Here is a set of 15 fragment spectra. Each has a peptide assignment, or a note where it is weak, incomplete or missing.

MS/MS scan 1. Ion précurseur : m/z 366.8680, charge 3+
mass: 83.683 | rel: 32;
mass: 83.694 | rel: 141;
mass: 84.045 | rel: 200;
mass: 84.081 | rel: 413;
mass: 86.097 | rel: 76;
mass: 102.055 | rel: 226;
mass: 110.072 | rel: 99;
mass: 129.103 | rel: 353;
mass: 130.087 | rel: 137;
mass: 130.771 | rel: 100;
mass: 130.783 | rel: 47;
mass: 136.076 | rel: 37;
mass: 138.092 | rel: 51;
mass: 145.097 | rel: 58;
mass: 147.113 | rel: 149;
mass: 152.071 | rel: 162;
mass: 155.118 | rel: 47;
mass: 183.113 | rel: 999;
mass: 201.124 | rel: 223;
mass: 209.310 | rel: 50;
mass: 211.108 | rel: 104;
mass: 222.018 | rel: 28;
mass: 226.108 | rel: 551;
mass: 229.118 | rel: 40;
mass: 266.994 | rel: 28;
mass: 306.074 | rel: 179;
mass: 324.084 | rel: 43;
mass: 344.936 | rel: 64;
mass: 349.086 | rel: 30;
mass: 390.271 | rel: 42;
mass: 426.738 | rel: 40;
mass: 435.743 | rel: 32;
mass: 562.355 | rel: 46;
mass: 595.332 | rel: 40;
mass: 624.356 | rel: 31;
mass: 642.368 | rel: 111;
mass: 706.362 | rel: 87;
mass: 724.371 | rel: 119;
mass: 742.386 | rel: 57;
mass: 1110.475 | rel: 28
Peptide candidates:
* EVEVTRTHK: 85%
Protein: Gasdermin-D (GSDMD, P57764); Location: 169-177; Species: Homo sapiens; Residues the ladder does not order: E1-V2, E3-V4, T5-H8
Annotated peaks: immonium E-H2O = 84.045, immonium K-NH3 = 84.081, a1+ = 102.055, immonium H = 110.072, y1-H2O+ = 129.103, y1-NH3+ = 130.087, y1+ = 147.113, a2+ = 201.124, b2-H2O+ = 211.108, b2+ = 229.118, y7-H2O++ = 426.738, y7++ = 435.743, y5-H2O+ = 624.356, y5+ = 642.368

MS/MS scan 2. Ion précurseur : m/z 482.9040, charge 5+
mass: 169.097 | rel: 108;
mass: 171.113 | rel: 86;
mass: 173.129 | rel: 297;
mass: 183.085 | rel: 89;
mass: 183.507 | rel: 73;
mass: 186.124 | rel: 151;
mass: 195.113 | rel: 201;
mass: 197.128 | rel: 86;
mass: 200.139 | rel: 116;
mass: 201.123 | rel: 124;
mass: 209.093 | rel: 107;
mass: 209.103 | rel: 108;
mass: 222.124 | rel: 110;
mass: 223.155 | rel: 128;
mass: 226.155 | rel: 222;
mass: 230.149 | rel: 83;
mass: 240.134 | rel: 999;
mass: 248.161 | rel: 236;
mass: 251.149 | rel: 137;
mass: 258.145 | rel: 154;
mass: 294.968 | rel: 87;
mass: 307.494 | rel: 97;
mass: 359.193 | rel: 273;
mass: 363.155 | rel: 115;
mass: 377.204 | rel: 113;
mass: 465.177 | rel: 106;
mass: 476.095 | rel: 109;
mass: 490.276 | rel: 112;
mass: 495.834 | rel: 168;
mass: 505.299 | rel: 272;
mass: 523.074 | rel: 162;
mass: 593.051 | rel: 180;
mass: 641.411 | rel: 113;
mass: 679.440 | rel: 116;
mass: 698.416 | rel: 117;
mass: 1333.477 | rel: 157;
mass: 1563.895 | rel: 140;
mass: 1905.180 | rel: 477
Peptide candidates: no peptide assigned

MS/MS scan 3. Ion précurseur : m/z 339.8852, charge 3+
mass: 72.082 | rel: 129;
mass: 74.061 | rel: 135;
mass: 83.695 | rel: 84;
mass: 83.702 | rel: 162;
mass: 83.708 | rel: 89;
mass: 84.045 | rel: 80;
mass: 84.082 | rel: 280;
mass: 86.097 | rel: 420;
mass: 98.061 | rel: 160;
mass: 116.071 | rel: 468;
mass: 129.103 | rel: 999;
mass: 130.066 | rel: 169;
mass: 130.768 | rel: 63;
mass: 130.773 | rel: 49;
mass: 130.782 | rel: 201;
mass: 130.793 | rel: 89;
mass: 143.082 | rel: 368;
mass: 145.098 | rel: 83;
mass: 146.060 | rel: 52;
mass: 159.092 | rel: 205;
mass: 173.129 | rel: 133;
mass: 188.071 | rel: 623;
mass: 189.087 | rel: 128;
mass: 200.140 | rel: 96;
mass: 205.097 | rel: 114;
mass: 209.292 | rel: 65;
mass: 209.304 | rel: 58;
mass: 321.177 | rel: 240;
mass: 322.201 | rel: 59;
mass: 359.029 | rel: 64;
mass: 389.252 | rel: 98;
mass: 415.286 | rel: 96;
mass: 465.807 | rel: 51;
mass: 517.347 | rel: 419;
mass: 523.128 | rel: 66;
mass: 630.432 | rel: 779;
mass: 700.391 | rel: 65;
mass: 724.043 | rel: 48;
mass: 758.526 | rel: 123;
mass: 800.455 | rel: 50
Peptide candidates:
* STAKLKRTL: 99%
Protein: Prostate tumor-overexpressed gene 1 protein (PTOV1, Q86YD1); Location: 111-119; Species: Homo sapiens; Residues the ladder does not order: R7-L9
Annotated peaks: immonium T = 74.061, immonium K-NH3 = 84.082, immonium L/I = 86.097, b2+ = 189.087, y3+ = 389.252, y7++ = 415.286, y8++ = 465.807, y4+ = 517.347, y5+ = 630.432, y6+ = 758.526

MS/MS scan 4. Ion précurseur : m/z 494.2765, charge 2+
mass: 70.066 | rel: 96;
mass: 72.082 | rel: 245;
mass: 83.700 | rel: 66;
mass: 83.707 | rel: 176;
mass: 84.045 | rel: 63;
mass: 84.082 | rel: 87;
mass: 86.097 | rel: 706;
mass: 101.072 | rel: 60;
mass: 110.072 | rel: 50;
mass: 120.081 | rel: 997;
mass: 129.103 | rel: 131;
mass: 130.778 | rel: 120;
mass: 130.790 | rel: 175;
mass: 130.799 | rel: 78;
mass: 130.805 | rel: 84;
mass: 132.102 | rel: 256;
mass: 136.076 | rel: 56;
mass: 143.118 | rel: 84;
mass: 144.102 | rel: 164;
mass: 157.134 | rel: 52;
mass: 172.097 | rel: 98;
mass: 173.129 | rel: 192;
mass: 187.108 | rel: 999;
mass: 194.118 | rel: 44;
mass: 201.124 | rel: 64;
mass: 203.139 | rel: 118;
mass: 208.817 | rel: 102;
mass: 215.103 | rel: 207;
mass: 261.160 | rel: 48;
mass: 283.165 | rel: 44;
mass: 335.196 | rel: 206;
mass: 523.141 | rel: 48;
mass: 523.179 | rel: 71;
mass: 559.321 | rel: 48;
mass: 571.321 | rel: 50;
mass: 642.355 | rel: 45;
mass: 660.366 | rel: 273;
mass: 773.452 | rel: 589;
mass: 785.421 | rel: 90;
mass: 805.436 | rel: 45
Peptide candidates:
* DVLTRAEAL: 90%
Protein: TBC1 domain family member 17 (TBC1D17, Q9HA65); Location: 566-574; Species: Homo sapiens; Residues the ladder does not order: D1-V2, R5-E7
Annotated peaks: immonium V = 72.082, immonium E-H2O = 84.045, immonium L/I = 86.097, y1+ = 132.102, a2+ = 187.108, y2+ = 203.139, b2+ = 215.103, y5+ = 559.321, y6-H2O+ = 642.355, y6+ = 660.366, y7+ = 773.452, b7+ = 785.421

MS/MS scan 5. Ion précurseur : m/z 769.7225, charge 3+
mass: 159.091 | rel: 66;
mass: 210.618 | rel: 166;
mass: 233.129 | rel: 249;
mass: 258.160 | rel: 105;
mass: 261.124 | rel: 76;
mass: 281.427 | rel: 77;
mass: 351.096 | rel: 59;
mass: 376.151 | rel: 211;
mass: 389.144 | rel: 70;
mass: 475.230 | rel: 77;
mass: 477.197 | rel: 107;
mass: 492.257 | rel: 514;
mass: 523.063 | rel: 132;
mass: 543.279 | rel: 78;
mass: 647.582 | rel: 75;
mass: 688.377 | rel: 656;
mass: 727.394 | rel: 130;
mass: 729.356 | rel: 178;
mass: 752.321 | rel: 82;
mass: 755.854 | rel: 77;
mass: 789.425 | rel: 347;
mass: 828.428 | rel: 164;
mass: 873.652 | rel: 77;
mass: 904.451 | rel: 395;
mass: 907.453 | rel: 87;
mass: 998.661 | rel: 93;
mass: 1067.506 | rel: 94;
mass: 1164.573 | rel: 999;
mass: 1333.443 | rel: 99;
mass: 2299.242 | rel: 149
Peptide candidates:
* WVDTQVVLAMPYDTPVPGYR: 90%
Residues the ladder does not order: W1-V6, L8-M10, P15-V16, P17-R20
Annotated peaks: immonium W = 159.091, PY-CO internal = 233.129, a2+ = 258.160, PY internal = 261.124, PYD internal = 376.151, y4-NH3+ = 475.230, PYDT internal = 477.197, y4+ = 492.257, y6+ = 688.377, b6+ = 729.356, y7+ = 789.425, b7+ = 828.428, y8+ = 904.451, y9+ = 1067.506, y10+ = 1164.573

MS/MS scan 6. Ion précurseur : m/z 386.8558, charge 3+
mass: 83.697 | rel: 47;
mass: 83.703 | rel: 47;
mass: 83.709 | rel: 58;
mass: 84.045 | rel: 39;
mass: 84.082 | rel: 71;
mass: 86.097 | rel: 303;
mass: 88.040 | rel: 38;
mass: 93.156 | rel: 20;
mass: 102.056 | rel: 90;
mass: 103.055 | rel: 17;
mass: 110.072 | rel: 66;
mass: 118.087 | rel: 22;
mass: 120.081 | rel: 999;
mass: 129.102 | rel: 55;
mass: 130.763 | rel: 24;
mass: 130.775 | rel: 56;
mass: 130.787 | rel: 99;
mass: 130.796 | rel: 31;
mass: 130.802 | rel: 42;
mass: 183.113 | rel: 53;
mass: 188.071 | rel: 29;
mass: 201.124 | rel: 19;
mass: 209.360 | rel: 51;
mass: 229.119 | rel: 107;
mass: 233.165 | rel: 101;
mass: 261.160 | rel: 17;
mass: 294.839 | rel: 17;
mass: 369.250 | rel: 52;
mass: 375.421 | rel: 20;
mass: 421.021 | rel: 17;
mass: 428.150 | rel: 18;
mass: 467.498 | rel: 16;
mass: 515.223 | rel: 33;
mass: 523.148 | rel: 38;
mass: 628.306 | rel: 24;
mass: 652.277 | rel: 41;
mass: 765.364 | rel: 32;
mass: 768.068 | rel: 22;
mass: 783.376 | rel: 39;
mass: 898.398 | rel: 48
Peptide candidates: no reliable match

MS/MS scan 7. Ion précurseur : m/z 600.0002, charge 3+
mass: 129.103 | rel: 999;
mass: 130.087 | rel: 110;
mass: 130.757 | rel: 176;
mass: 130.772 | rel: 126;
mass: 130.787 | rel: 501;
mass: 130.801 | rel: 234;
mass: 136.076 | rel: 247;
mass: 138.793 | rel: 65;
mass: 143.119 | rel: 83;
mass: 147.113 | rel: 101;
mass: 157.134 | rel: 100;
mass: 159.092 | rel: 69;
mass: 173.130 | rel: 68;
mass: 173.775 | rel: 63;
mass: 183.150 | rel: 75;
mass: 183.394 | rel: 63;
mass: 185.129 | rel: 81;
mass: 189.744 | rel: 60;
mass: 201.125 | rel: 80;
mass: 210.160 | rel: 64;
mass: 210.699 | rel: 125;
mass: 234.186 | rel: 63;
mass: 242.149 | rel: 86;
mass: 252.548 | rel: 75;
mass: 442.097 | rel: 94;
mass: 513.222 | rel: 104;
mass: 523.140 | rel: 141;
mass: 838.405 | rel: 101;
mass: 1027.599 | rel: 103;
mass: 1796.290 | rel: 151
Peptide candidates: no reliable match

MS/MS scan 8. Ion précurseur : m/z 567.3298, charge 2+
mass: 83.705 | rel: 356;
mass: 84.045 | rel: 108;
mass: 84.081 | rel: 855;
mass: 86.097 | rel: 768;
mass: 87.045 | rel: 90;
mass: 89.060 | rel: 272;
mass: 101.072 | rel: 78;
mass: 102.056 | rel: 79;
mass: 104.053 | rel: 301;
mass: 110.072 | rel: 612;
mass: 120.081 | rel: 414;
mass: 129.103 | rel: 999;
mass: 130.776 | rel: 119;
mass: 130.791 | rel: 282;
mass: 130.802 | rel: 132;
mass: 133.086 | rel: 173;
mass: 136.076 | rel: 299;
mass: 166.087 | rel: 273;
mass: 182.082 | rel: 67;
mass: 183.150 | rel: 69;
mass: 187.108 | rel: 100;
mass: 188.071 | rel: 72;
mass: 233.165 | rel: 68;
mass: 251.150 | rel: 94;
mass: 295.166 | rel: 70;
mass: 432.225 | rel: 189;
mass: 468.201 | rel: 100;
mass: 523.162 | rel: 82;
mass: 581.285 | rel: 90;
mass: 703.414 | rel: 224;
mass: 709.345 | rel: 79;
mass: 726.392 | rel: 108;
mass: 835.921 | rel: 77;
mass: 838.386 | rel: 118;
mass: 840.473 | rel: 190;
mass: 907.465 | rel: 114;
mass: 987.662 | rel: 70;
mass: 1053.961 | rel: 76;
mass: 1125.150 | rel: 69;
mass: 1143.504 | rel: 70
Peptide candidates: no peptide assigned

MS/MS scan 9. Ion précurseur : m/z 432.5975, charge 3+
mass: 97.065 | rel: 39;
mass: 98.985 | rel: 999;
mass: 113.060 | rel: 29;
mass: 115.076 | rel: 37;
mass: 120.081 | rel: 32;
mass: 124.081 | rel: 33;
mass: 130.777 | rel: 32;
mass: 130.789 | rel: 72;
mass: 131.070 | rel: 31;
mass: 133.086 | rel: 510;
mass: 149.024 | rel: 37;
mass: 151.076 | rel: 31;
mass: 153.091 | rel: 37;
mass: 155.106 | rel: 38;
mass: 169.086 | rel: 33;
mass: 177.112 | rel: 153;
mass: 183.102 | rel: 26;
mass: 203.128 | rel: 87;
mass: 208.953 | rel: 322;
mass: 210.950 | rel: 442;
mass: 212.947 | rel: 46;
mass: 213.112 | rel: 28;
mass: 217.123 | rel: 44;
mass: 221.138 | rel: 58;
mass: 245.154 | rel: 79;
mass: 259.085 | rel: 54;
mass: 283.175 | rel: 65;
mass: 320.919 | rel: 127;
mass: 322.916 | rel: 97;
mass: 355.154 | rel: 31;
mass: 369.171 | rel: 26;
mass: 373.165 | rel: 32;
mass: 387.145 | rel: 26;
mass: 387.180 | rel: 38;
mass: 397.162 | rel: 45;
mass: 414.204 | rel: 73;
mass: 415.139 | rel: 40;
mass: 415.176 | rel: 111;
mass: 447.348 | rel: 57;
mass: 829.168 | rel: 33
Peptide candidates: no peptide assigned

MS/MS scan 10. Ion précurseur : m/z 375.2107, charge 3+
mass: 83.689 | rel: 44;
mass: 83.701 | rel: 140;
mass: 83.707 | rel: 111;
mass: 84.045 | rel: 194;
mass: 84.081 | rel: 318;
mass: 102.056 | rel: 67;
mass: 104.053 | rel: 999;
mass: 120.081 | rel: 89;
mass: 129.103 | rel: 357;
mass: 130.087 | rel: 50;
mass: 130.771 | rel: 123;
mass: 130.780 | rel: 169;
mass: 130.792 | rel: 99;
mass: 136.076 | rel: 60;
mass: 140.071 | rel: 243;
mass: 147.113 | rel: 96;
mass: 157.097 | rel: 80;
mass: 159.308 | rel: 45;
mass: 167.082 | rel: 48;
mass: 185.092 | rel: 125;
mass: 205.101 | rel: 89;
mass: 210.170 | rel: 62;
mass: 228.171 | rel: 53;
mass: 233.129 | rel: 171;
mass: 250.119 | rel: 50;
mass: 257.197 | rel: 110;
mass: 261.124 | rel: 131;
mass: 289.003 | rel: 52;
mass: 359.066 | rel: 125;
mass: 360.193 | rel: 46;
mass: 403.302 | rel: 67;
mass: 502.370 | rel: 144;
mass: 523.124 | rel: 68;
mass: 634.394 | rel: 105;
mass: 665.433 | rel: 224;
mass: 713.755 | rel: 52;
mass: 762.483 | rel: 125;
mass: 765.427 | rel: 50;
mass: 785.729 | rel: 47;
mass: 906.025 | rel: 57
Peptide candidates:
* ETMPYVKKK: 98%
Protein: Ribonucleoside-diphosphate reductase subunit M2 B (RRM2B, Q7LG56); Location: 160-168; Species: Homo sapiens; Residues the ladder does not order: E1-M3
Annotated peaks: immonium E-H2O = 84.045, immonium K-NH3 = 84.081, a1+ = 102.056, immonium M = 104.053, y1-H2O+ = 129.103, y1-NH3+ = 130.087, immonium Y = 136.076, y1+ = 147.113, y2-H2O+ = 257.197, PYV internal = 360.193, y3+ = 403.302, y4+ = 502.370, y5+ = 665.433, y6+ = 762.483

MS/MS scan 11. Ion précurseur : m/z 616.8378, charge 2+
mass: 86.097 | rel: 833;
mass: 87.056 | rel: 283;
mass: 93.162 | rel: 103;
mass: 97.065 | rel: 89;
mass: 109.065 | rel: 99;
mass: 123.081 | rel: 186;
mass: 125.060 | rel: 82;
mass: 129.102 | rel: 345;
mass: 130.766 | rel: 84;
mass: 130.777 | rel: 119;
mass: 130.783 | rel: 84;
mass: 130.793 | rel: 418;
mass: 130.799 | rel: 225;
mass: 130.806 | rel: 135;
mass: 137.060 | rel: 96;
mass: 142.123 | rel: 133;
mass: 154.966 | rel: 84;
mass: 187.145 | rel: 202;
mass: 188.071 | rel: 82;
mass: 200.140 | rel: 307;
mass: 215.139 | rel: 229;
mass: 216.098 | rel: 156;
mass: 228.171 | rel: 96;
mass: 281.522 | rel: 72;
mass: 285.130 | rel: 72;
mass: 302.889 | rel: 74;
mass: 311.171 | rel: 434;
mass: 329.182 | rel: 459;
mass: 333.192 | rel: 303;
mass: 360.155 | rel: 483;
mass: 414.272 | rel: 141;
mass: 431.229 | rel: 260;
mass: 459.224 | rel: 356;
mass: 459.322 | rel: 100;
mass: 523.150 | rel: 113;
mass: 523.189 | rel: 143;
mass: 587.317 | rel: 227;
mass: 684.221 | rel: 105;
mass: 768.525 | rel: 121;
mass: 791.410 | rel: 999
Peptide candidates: not identified

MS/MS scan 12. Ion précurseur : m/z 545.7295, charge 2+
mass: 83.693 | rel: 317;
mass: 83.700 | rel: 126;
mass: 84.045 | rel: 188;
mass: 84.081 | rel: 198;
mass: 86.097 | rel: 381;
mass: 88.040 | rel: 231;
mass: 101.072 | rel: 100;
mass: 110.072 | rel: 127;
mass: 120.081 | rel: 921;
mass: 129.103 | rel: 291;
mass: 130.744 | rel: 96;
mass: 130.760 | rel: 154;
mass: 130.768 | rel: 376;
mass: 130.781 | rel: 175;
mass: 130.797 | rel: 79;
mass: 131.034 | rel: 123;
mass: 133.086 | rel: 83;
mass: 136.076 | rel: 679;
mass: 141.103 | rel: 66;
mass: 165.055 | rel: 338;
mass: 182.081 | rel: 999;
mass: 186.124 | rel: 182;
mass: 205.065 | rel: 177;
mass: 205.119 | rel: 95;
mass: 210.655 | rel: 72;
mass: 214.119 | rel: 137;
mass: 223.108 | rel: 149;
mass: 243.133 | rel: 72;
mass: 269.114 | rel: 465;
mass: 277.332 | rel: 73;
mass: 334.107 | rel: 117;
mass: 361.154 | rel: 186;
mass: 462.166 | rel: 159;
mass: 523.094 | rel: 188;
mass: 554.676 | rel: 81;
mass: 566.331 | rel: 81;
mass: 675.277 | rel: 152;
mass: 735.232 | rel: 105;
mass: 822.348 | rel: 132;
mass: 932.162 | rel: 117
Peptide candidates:
* NVM(+15.99)GEQFSY: 90%
Protein: V-type proton ATPase subunit S1 (ATP6AP1, Q15904); Location: 406-414; Species: Homo sapiens; Residues the ladder does not order: N1-V2, G4-Q6
Annotated peaks: immonium E-H2O = 84.045, immonium Q = 101.072, immonium F = 120.081, immonium Y = 136.076, y1+ = 182.081, a2+ = 186.124, M(+15.99)G internal = 205.065, b2+ = 214.119, y2+ = 269.114, M(+15.99)GE internal = 334.107, b3+ = 361.154, M(+15.99)GEQ internal = 462.166, b6+ = 675.277, b7+ = 822.348

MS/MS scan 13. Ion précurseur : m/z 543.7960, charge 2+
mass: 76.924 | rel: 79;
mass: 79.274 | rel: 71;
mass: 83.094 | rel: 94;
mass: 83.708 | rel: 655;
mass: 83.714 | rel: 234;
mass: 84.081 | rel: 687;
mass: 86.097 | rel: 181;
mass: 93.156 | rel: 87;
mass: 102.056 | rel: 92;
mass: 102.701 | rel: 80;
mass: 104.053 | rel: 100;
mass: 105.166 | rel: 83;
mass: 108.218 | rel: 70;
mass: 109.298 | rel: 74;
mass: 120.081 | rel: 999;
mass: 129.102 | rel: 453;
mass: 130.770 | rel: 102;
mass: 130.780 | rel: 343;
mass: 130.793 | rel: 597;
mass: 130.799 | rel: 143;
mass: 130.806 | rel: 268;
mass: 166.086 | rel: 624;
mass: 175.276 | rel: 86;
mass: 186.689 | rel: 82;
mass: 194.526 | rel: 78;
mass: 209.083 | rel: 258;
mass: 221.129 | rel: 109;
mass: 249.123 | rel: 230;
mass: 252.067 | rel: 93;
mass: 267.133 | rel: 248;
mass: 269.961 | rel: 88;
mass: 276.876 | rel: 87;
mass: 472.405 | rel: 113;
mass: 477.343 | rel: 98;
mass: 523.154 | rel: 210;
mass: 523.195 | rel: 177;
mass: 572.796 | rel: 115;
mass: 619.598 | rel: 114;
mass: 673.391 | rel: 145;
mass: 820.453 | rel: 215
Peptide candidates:
* KTKSVEFTF: 80%
Annotated peaks: immonium K-NH3 = 84.081, immonium E = 102.056, immonium F = 120.081, y1+ = 166.086, y2-H2O+ = 249.123, y2+ = 267.133, b6+ = 673.391, b7+ = 820.453

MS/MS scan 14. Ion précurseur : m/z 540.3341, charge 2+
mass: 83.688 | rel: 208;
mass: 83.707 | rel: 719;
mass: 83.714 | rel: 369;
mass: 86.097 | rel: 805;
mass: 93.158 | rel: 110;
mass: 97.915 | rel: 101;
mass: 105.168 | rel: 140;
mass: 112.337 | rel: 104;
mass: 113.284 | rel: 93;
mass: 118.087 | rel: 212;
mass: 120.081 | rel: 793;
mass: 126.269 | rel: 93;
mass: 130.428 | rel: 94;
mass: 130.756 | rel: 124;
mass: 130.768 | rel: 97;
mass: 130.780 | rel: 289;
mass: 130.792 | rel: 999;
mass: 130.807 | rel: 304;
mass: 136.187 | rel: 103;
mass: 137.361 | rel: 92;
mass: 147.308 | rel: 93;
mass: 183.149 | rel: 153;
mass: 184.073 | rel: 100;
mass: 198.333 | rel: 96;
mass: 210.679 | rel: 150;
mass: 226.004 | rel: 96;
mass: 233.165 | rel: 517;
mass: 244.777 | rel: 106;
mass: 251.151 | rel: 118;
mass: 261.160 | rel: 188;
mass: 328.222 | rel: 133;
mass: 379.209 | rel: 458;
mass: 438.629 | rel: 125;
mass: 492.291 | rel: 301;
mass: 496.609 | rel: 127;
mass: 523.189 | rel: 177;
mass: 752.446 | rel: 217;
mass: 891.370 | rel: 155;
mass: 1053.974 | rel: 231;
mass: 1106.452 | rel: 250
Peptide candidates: no peptide assigned

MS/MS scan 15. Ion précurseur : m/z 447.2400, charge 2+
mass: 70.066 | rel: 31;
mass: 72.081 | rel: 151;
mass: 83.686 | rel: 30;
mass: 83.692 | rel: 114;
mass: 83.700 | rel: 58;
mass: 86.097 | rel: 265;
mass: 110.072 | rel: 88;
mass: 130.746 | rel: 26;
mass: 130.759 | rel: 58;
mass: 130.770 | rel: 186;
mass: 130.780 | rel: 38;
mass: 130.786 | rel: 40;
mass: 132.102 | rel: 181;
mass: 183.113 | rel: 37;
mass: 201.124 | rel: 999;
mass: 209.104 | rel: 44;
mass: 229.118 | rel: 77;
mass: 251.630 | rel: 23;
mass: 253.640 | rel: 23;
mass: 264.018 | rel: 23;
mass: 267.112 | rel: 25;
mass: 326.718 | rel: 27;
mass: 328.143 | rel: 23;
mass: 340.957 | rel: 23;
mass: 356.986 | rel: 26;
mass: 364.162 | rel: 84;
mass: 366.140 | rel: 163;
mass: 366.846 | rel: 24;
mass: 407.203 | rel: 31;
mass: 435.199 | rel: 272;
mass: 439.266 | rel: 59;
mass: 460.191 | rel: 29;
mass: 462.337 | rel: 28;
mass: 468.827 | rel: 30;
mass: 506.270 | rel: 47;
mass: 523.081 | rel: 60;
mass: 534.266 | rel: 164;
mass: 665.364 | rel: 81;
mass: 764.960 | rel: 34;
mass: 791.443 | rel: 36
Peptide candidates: not identified

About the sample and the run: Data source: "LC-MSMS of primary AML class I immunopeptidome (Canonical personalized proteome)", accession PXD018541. The sample is from Homo sapiens. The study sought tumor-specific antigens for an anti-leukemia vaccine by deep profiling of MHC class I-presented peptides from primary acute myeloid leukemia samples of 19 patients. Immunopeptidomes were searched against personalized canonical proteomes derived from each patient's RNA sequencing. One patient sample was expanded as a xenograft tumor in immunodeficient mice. Measurement was carried out with no protease digestion. Data acquired on Q Exactive HF.